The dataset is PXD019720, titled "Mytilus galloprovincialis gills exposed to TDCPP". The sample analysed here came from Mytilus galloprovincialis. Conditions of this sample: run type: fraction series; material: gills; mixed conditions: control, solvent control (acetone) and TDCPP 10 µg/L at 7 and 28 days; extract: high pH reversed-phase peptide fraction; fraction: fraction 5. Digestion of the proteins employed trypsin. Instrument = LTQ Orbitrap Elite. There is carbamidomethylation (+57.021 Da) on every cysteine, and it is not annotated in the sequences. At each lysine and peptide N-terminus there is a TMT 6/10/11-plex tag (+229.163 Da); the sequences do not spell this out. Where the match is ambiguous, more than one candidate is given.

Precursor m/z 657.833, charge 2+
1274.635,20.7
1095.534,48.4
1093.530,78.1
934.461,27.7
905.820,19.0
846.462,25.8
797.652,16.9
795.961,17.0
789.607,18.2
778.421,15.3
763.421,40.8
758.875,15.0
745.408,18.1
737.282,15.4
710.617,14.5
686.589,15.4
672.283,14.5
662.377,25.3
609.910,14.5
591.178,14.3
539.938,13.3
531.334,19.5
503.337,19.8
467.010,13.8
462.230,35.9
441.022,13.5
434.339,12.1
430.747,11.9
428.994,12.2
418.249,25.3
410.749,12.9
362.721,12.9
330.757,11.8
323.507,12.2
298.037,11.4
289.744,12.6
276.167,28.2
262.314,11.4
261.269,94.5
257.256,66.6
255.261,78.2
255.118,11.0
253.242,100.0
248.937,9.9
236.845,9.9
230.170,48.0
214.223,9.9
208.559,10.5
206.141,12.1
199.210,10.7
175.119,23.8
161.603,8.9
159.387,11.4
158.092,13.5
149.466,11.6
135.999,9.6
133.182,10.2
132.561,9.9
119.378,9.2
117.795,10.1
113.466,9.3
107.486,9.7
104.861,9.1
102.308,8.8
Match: STIMTM[+15.9949]ETR (confidence 99%)
Modified residues: oxidation on M6 | Elemental formula: C50[13C]4H96N13[15N]O19S2 | Calculated mass: 1313.6522 Da | Explained intensity: 23% | Backbone bonds with an ion: 6 of 8 | Protein match: IF rod domain-containing protein (MGAL_10B045472, A0A8B6FYZ0) | Taxon: Mytilus galloprovincialis | Observed mass: 1313.651 Da | Residues the ladder does not order: S1-T2, M6-E7
Assigned peaks: 230.170: cleaved tag, 763.421: b5+, 276.167: y2+, 934.461: y8-CH4SO+, 846.462: b6-CH4SO+, 662.377: b4+, 418.249: b2+, 175.119: y1+, 503.337: a3+, 531.334: b3+, 745.408: b5-H2O+, 158.092: y1-NH3+